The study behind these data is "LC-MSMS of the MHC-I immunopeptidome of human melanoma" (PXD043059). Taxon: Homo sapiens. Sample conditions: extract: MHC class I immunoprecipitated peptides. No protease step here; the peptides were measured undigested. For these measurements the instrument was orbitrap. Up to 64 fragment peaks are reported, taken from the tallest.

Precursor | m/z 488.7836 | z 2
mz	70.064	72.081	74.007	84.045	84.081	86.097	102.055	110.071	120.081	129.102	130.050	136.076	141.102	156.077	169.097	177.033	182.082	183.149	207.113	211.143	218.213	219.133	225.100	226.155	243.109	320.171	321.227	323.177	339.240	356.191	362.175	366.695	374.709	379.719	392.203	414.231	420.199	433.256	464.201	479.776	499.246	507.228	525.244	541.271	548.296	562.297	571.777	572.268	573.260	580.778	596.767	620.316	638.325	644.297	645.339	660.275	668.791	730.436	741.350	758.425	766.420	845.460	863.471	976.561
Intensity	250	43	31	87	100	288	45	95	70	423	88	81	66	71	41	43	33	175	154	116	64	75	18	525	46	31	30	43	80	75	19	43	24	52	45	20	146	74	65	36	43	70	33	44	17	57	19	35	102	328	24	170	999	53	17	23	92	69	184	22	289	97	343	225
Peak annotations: 70.06 (Imm-P), 84.08 (Imm-K-NH3), 86.10 (Imm-L/I), 110.07 (Imm-H), 183.15 (a2+), 211.14 (b2+), 219.13 (y2+), 225.10 (int(HS)), 226.16 (int(PK)), 321.23 (b3-H2O+), 339.24 (b3+), 356.19 (y3+), 374.71 (y8-H2O++), 379.72 (b8++), 414.23 (b9-H2O++), 420.20 (int(PGGAH)), 479.78 (p-H2O++), 507.23 (int(PGGAHS)), 541.27 (y6+), 620.32 (y7-H2O+), 638.33 (y7+), 730.44 (a8+), 758.43 (b8+), 766.42 (y8+), 845.46 (b9+), 863.47 (y9+), 976.56 (p+)
Rank 1: LPKPGGAHSL
How sure: 99%
Also possible: none close
Cleavages seen: 7 of 9
From protein: Alpha-mannosidase 2C1 (MAN2C1, Q9NTJ4)
Species: Homo sapiens
Residues the ladder does not order: G5-A7